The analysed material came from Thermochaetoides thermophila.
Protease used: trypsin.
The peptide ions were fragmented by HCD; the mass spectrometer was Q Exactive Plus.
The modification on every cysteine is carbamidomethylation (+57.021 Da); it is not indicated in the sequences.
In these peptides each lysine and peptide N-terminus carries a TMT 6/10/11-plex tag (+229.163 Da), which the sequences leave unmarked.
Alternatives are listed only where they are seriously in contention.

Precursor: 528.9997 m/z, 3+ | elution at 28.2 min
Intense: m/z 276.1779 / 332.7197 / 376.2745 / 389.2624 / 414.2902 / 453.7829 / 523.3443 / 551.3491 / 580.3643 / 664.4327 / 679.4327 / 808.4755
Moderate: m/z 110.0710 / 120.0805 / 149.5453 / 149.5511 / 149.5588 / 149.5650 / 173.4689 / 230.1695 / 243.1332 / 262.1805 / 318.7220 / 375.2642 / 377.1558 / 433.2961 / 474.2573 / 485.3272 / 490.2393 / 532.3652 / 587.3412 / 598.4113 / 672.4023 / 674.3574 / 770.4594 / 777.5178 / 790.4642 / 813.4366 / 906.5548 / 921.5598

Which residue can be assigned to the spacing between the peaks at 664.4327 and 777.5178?
A residue mass of 113.0841, that of leucine or isoleucine (L/I), matches the observed gap of 113.0851.

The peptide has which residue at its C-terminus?
The residue is lysine (K).

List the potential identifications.
ALHLLEVGFK
Confidence: 99%

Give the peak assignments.
110.0710 imm. H, 120.0805 imm. F, 230.1695 tag ion, 243.1332 internal LE, 276.1779 b(3)^2, 332.7197 b(4)^2, 376.2745 y(1), 389.2624 b(5)^2, 414.2902 b(2), 453.7829 b(6)^2, 523.3443 y(2), 551.3491 b(3), 580.3643 y(3), 664.4327 b(4), 679.4327 y(4), 777.5178 b(5), 790.4642 y(5)-H2O, 808.4755 y(5), 906.5548 b(6), 921.5598 y(6)

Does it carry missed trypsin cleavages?
Zero.

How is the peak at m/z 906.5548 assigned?
m/z 906.5548 corresponds to b(6), i.e. the first 6 residues (ALHLLE), charge 1+.

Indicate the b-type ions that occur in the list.
b2, b3, b4, b5 and b6.